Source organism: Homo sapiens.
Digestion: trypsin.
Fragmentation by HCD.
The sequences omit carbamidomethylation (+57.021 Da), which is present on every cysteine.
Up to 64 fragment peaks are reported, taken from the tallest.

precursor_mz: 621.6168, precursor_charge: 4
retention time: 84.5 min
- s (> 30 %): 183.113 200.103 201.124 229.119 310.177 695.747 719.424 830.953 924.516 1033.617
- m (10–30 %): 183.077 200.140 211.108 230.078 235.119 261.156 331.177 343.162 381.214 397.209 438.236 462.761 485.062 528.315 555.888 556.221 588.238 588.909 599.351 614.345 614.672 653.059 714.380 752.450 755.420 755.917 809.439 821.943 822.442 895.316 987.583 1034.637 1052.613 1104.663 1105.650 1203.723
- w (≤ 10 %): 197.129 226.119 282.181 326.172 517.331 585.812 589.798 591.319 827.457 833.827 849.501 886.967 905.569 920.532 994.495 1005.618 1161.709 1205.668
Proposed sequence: EVVAGAPRPGLLSLAKPLDAPAVNK
P(correct): 90%
Other contenders: none
Mods: none
Elemental formula: C112H191N31O32
Calculated mass: 2482.4271 Da
Mass error: +4.4 ppm
Intensity explained: 51%
Bonds covered: 11 of 24
Labelled peaks:
  200.103 internal AGA
  200.140 internal AK
  201.124 a2
  211.108 b2-H2O
  226.119 internal GAP
  229.119 b2
  261.156 y2
  310.177 b3-H2O
  326.172 internal PLD
  381.214 b4-H2O
  397.209 internal PLDA
  438.236 b5-H2O
  462.761 y9^2+
  528.315 y5
  599.351 y6
  653.059 y19^3+
  695.747 y21^3+
  714.380 y7
  719.424 y22^3+
  752.450 y23^3+
  827.457 y8
  924.516 y9
  1052.613 y10